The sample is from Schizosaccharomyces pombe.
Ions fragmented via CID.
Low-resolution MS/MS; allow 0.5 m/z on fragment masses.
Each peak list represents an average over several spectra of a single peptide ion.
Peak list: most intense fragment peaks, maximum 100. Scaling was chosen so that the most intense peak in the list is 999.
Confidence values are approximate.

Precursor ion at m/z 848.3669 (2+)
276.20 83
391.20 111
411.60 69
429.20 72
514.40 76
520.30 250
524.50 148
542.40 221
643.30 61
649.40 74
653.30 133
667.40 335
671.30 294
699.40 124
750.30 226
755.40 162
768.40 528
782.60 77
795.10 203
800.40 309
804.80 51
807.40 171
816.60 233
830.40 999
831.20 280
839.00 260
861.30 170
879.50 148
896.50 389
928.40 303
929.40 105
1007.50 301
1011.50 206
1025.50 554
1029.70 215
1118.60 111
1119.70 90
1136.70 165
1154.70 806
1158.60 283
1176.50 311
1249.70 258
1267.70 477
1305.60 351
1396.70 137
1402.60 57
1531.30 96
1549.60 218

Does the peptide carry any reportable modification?
Modified: yes (oxidation on M10).

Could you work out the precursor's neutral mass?
In daltons, 1694.719, from (m/z − 1.00728) × 2.

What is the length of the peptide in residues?
Its length is 14 residues.

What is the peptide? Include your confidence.
DALELEEQTM[Oxidation]EDEK (0.99)

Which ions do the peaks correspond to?
276.20 [y2] | 391.20 [y3] | 429.20 [b4] | 514.40 [a5] | 520.30 [y4] | 524.50 [b5-H2O] | 542.40 [b5] | 643.30 [a6] | 649.40 [y5-H2O] | 653.30 [b6-H2O] | 667.40 [y5] | 671.30 [b6] | 750.30 [y6-H2O] | 755.40 [y12 2+] | 768.40 [y6] | 800.40 [b7] | 879.50 [y7-NH3] | 896.50 [y7] | 928.40 [b8] | 929.40 [b8 isotope] | 1011.50 [b9-H2O] | 1025.50 [y8] | 1029.70 [b9] | 1154.70 [y9] | 1158.60 [b10-H2O] | 1176.50 [b10] | 1249.70 [y10-H2O] | 1267.70 [y10] | 1305.60 [b11] | 1396.70 [y11] | 1402.60 [b12-H2O] | 1549.60 [b13]

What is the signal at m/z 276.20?
m/z: 276.20 | Ion: y2 | Description: the last 2 residues (EK), charge 1+

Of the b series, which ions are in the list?
b4, b5, b6, b7, b8, b9, b10, b11 and b13.